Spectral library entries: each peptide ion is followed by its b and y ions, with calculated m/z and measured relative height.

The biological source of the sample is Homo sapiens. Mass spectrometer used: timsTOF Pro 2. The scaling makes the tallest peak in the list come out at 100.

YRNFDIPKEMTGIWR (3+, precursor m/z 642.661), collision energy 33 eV
-----
Ion at 320.172, int. 21 b2
Ion at 474.282, int. 37 y3
Ion at 531.304, int. 25 y4
Ion at 559.295, int. 100 y9++
Ion at 582.296, int. 18 b9++
Ion at 615.837, int. 31 y10++
Ion at 632.352, int. 21 y5
Ion at 647.816, int. 29 b10++
Ion at 696.310, int. 62 b5
Ion at 698.340, int. 23 b11++
Ion at 763.392, int. 39 y6
Ion at 783.393, int. 25 b13++
Ion at 809.394, int. 43 b6
Ion at 892.435, int. 42 y7
Ion at 906.447, int. 27 b7
Ion at 1020.530, int. 30 y8
Ion at 1034.542, int. 18 b8
Ion at 1117.582, int. 23 y9
-----

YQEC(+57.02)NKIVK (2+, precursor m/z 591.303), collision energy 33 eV
-----
Ion at 246.181, int. 64 y2
Ion at 292.129, int. 100 b2
Ion at 487.360, int. 64 y4
Ion at 581.202, int. 52 b4
Ion at 601.403, int. 36 y5
Ion at 695.245, int. 40 b5
Ion at 761.434, int. 35 y6
Ion at 890.476, int. 75 y7
Ion at 936.424, int. 58 b7
Ion at 1018.535, int. 43 y8
-----

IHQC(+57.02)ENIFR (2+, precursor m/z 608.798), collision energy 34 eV
-----
Ion at 251.150, int. 75 b2
Ion at 322.187, int. 41 y2
Ion at 838.388, int. 67 y6
Ion at 966.446, int. 100 y7
Ion at 1103.505, int. 25 y8
-----

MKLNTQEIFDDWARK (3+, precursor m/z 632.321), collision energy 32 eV
-----
Ion at 260.143, int. 67 b2
Ion at 374.251, int. 80 y3
Ion at 487.270, int. 48 b4
Ion at 525.772, int. 44 y8++
Ion at 560.330, int. 40 y4
Ion at 588.317, int. 22 b5
Ion at 590.293, int. 29 y9++
Ion at 654.323, int. 70 y10++
Ion at 675.357, int. 49 y5
Ion at 704.846, int. 76 y11++
Ion at 716.376, int. 44 b6
Ion at 761.868, int. 100 y12++
Ion at 790.384, int. 49 y6
Ion at 818.410, int. 85 y13++
Ion at 845.419, int. 41 b7
Ion at 882.457, int. 67 y14++
Ion at 937.453, int. 46 y7
Ion at 958.503, int. 38 b8
Ion at 1050.537, int. 50 y8
Ion at 1105.571, int. 42 b9
Ion at 1179.579, int. 49 y9
Ion at 1335.625, int. 22 b11
-----

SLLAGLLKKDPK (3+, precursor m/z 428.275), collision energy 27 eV
-----
Ion at 244.147, int. 38 y4++
Ion at 244.166, int. 64 y2
Ion at 359.193, int. 24 y3
Ion at 364.737, int. 50 y6++
Ion at 449.790, int. 62 y8++
Ion at 485.308, int. 100 y9++
Ion at 487.287, int. 41 y4
Ion at 520.329, int. 65 b10++
Ion at 541.850, int. 41 y10++
Ion at 615.382, int. 14 y5
Ion at 728.466, int. 54 y6
Ion at 796.529, int. 43 b8
Ion at 841.551, int. 29 y7
Ion at 898.572, int. 33 y8
Ion at 969.609, int. 31 y9
-----

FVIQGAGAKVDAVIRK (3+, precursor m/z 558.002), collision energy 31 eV
-----
Ion at 247.144, int. 86 b2
Ion at 360.228, int. 36 b3
Ion at 500.319, int. 57 y9++
Ion at 515.366, int. 49 y4
Ion at 564.348, int. 77 y11++
Ion at 586.404, int. 46 y5
Ion at 592.859, int. 53 y12++
Ion at 656.888, int. 72 y13++
Ion at 701.430, int. 44 y6
Ion at 713.430, int. 100 y14++
Ion at 762.965, int. 79 y15++
Ion at 763.446, int. 69 b15++
Ion at 928.594, int. 46 y8
Ion at 1056.652, int. 68 y10
Ion at 1184.711, int. 69 y12
-----

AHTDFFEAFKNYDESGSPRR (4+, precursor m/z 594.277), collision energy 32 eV
-----
Ion at 394.704, int. 86 y7++
Ion at 533.735, int. 100 b9++
Ion at 533.749, int. 84 y9++
Ion at 572.246, int. 60 b5
Ion at 590.771, int. 42 y10++
Ion at 654.804, int. 75 b11++
Ion at 728.352, int. 41 y12++
Ion at 763.871, int. 58 y13++
Ion at 788.401, int. 23 y7
Ion at 828.392, int. 36 y14++
Ion at 848.357, int. 27 b7
Ion at 901.926, int. 69 y15++
Ion at 919.394, int. 35 b8
Ion at 1066.463, int. 92 b9
-----

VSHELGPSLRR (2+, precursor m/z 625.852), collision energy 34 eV
-----
Ion at 566.293, int. 65 b5
Ion at 623.315, int. 71 b6
Ion at 685.410, int. 61 y6
Ion at 798.494, int. 100 y7
Ion at 1076.585, int. 83 b10
-----

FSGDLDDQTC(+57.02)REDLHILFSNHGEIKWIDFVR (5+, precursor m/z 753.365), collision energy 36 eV
-----
Ion at 407.156, int. 43 b4
Ion at 418.227, int. 56 y6++
Ion at 421.256, int. 58 y3
Ion at 536.283, int. 34 y4
Ion at 631.848, int. 51 y10++
Ion at 635.267, int. 89 b6
Ion at 649.367, int. 58 y5
Ion at 700.378, int. 70 y11++
Ion at 750.294, int. 100 b7
Ion at 800.915, int. 92 y13++
Ion at 835.446, int. 62 y6
Ion at 874.449, int. 73 y14++
Ion at 930.991, int. 75 y15++
Ion at 963.541, int. 53 y7
Ion at 987.533, int. 73 y16++
Ion at 1056.063, int. 55 y17++
Ion at 1076.625, int. 41 y8
Ion at 1234.640, int. 18 y20++
Ion at 1262.689, int. 35 y10
Ion at 1344.093, int. 66 b23++
Ion at 1399.748, int. 26 y11
-----

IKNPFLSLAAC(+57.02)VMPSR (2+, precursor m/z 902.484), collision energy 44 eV
-----
Ion at 356.229, int. 55 b3
Ion at 453.282, int. 55 b4
Ion at 490.244, int. 60 y4
Ion at 589.313, int. 18 y5
Ion at 713.434, int. 8 b6
Ion at 800.466, int. 34 b7
Ion at 820.380, int. 40 y7
Ion at 891.418, int. 100 y8
Ion at 913.551, int. 99 b8
Ion at 1004.502, int. 38 y9
Ion at 1091.534, int. 35 y10
Ion at 1204.618, int. 39 y11
Ion at 1314.724, int. 50 b12
Ion at 1445.764, int. 31 b13
Ion at 1448.739, int. 50 y13
Ion at 1629.849, int. 24 b15
-----

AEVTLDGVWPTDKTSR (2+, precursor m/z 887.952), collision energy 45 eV
-----
Ion at 300.155, int. 25 b3
Ion at 363.199, int. 39 y3
Ion at 401.203, int. 5 b4
Ion at 491.294, int. 43 y4
Ion at 606.321, int. 36 y5
Ion at 629.314, int. 71 b6
Ion at 686.336, int. 27 b7
Ion at 785.404, int. 20 b8
Ion at 804.421, int. 56 y7
Ion at 971.483, int. 29 b9
Ion at 990.500, int. 55 y8
Ion at 1089.569, int. 30 y9
Ion at 1146.590, int. 100 y10
Ion at 1261.617, int. 28 y11
Ion at 1374.701, int. 32 y12
Ion at 1475.749, int. 17 y13
-----

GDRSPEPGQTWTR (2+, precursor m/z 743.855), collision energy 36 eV
-----
Ion at 416.189, int. 91 b4
Ion at 513.242, int. 100 b5
Ion at 563.294, int. 80 y4
Ion at 642.284, int. 82 b6
Ion at 796.358, int. 64 b8
Ion at 845.426, int. 43 y7
Ion at 1071.522, int. 55 y9
-----

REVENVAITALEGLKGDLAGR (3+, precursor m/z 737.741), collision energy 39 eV
-----
Ion at 358.706, int. 67 y7++
Ion at 416.262, int. 71 y4
Ion at 506.775, int. 71 b9++
Ion at 514.262, int. 55 b4
Ion at 542.293, int. 67 b10++
Ion at 564.822, int. 100 y11++
Ion at 588.310, int. 25 y6
Ion at 598.835, int. 60 b11++
Ion at 600.341, int. 10 y12++
Ion at 628.305, int. 63 b5
Ion at 663.357, int. 69 b12++
Ion at 691.867, int. 56 b13++
Ion at 716.405, int. 17 y7
Ion at 727.373, int. 23 b6
Ion at 798.410, int. 21 b7
Ion at 829.489, int. 14 y8
Ion at 886.510, int. 65 y9
Ion at 963.536, int. 32 y19++
Ion at 1012.542, int. 48 b9
Ion at 1015.553, int. 56 y10
Ion at 1083.579, int. 32 b10
Ion at 1128.637, int. 44 y11
Ion at 1199.674, int. 7 y12
Ion at 1300.722, int. 29 y13
Ion at 1382.727, int. 7 b13
-----

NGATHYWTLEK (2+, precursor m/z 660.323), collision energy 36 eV
-----
Ion at 276.155, int. 100 y2
Ion at 389.239, int. 45 y3
Ion at 481.215, int. 27 b5
Ion at 644.279, int. 47 b6
Ion at 676.366, int. 77 y5
Ion at 830.358, int. 63 b7
Ion at 839.430, int. 76 y6
Ion at 931.406, int. 54 b8
Ion at 976.489, int. 71 y7
Ion at 1044.490, int. 10 b9
Ion at 1077.536, int. 98 y8
Ion at 1173.532, int. 9 b10
Ion at 1205.595, int. 18 y10
-----